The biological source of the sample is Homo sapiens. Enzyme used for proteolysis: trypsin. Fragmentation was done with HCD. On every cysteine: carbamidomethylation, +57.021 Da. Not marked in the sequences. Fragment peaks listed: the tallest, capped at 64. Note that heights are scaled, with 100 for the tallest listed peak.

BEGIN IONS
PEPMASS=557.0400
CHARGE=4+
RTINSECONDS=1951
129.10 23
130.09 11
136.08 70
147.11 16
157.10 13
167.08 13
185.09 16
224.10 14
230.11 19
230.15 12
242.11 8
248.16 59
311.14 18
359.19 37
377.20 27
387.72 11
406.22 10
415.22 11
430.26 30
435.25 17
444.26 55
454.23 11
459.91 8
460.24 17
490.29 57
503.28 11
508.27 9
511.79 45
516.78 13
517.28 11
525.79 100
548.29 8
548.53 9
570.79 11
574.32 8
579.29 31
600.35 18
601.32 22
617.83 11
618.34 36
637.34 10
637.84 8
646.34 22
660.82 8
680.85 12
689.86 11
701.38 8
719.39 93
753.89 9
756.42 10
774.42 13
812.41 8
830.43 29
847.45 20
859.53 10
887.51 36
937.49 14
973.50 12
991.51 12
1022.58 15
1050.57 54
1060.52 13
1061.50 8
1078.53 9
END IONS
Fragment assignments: 147.11 (y_1 +K) | 248.16 (y_2 +T) | 377.20 (y_3 +E) | 490.29 (y_4 +I) | 618.34 (y_5 +Q) | 719.39 (y_6 +T) | 847.45 (y_7 +Q) | 991.51 (y_9 +GS) | 1078.53 (y_10 +S) | 774.42 (b_7) | 387.72 (b_7^2) | 887.51 (b_8 +L) | 444.26 (b_8^2) | 1050.57 (b_9 +Y) | 525.79 (b_9^2) | 574.32 (b_10^2 +P) | 617.83 (b_11^2 +S) | 646.34 (b_12^2 +G) | 689.86 (b_13^2 +S) | 460.24 (b_13^3) | 753.89 (b_14^2 +Q) | 579.29 (b_16^3 +TQ) | 129.10 (y_1-H2O) | 130.09 (y_1-NH3) | 230.15 (y_2-H2O) | 359.19 (y_3-H2O) | 601.32 (y_5-NH3) | 701.38 (y_6-H2O) | 830.43 (y_7-NH3) | 415.22 (y_7-H2O^2) | 973.50 (y_9-H2O) | 1060.52 (y_10-H2O) | 1061.50 (y_10-NH3) | 660.82 (y_12-H2O^2) | 756.42 (b_7-H2O) | 435.25 (b_8-H2O^2) | 516.78 (b_9-H2O^2) | 517.28 (b_9-NH3^2) | 637.34 (b_12-H2O^2) | 637.84 (b_12-NH3^2) | 680.85 (b_13-H2O^2) | 1022.58 (a_9) | 157.10 (int(PS-CO)) | 167.08 (int(PS-H2O)) | 185.09 (int(PS)) | 224.10 (int(PSG-H2O)) | 230.11 (int(QT)) | 242.11 (int(PSG)) | 136.08 (Imm-Y)
Candidate: KRFPASSLYPSGSQTQIETK (confidence 90%)
Formula: C98H157N27O32
Mass error: -8.0 ppm
Share of listed intensity explained: 84%
Backbone bonds with an ion: 13 of 19
Source protein: Dystonin (DST, Q03001)
Position in protein: 7122-7141
Taxon: Homo sapiens
Neutral mass: 2224.131 Da
Order taken from the database: K1-S7